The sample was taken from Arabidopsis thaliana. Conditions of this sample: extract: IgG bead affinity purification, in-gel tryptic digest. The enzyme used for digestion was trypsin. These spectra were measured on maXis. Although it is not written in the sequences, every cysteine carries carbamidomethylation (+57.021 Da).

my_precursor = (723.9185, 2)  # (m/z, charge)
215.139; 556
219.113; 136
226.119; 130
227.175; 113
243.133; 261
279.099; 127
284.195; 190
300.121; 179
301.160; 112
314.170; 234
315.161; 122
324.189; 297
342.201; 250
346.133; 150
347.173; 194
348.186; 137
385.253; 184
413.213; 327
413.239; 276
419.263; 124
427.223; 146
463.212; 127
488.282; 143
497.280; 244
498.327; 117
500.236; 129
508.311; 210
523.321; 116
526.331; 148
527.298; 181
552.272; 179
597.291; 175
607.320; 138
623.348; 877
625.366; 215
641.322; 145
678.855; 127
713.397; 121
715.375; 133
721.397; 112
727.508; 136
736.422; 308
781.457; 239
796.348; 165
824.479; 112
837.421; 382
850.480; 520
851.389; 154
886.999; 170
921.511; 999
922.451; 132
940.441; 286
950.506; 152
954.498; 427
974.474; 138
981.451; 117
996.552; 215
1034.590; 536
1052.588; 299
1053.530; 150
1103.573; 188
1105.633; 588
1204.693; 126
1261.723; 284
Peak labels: {"y8": 921.51, "y5": 623.35, "y10": 1105.63, "a2": 215.14, "y9": 1034.59, "y7": 850.48, "y3": 413.21, "y6": 736.42, "b3-H2O": 324.19, "b4": 413.24, "b2": 243.13, "b3": 342.20, "b5-H2O": 508.31, "internal LVA": 284.20, "b5": 526.33, "y11": 1204.69, "a5": 498.33, "b8": 824.48}
Interpretation: ELVALANIPIHEK (firm)
Modifications: none
Theoretical neutral mass: 1445.8242 Da
Error: -1.2 ppm
Matched intensity: 46%
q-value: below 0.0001
Measured neutral mass: 1445.822 Da
Order not fixed by the main ion series: E1-L2, P9-I10, H11-K13